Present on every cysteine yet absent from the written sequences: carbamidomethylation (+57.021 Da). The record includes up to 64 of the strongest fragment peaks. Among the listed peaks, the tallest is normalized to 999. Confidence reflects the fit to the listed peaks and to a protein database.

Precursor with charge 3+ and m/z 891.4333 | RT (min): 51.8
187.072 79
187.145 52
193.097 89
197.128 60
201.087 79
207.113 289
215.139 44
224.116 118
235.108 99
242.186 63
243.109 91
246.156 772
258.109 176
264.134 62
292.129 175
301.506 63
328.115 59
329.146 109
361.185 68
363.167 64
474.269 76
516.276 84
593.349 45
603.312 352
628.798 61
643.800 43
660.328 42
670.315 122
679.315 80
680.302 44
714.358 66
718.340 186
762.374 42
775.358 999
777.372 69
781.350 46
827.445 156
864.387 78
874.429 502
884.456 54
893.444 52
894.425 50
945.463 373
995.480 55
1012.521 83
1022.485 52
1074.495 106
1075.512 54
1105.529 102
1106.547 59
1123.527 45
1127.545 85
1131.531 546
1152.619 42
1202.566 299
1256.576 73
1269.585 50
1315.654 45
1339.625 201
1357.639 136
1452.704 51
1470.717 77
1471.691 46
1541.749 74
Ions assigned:
- 246.156: y2 +AR
- 361.185: y3 +D
- 474.269: y4 +L
- 603.312: y5 +E
- 718.340: y6 +D
- 775.358: y7 +G
- 874.429: y8 +V
- 945.463: y9 +A
- 1074.495: y10 +E
- 1131.531: y11 +G
- 1202.566: y12 +A
- 1315.654: y13 +I
- 235.108: b2 +AY
- 292.129: b3 +G
- 363.167: b4 +A
- 714.358: b7 +LTH
- 827.445: b8 +I
- 884.456: b9 +G
- 1012.521: b10 +Q
- 1127.545: b11 +D
- 1256.576: b12 +E
- 628.798: b12^2
- 1357.639: b13 +T
- 679.315: b13^2
- 1470.717: b14 +I
- 1541.749: b15 +A
- 995.480: b10-17
- 1339.625: b13-18
- 670.315: b13-18^2
- 1452.704: b14-18
- 762.374: b15-18^2
- 207.113: a2
- 264.134: a3
- 187.072: GE internal
- 187.145: LT-28 internal
- 197.128: LT-18 internal
- 201.087: EA internal
- 215.139: LT internal
- 258.109: AGE internal
- 329.146: AGEA internal
Proposed peptides: {"AYGALTHIGQDETIAGEAVGDELDAR": "very strong"}
Modifications: none | Formula: C113H178N32O43 | Share of listed intensity explained: 83% | Bonds covered: 21 of 25 | Source protein: Sugar ABC transporter substrate-binding protein (OGH68_30680, A0ABY6IEG4) | Position in protein: 149-174

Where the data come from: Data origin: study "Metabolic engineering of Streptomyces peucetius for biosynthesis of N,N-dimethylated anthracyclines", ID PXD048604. Organism of origin: Streptomyces peucetius subsp. caesius. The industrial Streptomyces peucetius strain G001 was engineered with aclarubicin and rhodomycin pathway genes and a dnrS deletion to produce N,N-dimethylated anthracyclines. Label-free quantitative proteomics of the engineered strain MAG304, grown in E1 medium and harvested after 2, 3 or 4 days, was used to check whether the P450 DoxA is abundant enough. The enzyme used for digestion was trypsin. The mass spectrometer used was Q Exactive HF, with HCD as the fragmentation method.